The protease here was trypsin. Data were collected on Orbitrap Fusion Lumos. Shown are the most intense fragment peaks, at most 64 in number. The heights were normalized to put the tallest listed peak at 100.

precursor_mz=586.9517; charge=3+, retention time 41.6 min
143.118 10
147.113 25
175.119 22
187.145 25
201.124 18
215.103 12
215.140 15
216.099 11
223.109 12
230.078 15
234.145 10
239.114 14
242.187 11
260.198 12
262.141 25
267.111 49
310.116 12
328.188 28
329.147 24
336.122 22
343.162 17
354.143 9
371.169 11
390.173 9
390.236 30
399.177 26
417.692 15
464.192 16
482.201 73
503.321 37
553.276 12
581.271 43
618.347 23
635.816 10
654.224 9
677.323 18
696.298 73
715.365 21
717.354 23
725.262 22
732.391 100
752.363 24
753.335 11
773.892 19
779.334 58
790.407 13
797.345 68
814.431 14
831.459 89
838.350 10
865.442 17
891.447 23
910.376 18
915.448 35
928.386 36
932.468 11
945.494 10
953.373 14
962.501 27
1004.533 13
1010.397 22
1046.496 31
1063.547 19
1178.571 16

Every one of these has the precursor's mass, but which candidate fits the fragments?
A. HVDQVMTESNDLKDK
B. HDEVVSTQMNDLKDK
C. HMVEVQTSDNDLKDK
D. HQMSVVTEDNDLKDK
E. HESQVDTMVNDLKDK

E, which is HESQVDTMVNDLKDK. Number of matched b and y ions: 6 for A, 6 for B, 6 for C, 6 for D and 18 for E.

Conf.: 0.99
Peak annotations: 732.391 is y6; 831.459 is y7; 696.298 is b6; 482.201 is b4; 797.345 is b7; 779.334 is b7-H2O; 267.111 is b2; 581.271 is b5; 503.321 is y4; 928.386 is b8; 390.236 is y3; 962.501 is y8; 399.177 is b7²⁺; 147.113 is y1; 262.141 is y2; 329.147 is internal-VND; 618.347 is y5; 715.365 is y6-NH3; 1063.547 is y9; 910.376 is b8-H2O; 343.162 is internal-QVD; 1178.571 is y10; 464.192 is b4-H2O; 230.078 is internal-ND; 814.431 is y7-NH3; 239.114 is a2; 553.276 is a5; 215.103 is internal-VD; 216.099 is internal-SQ; 242.187 is internal-LK; 354.143 is b3; 390.173 is b7-H2O²⁺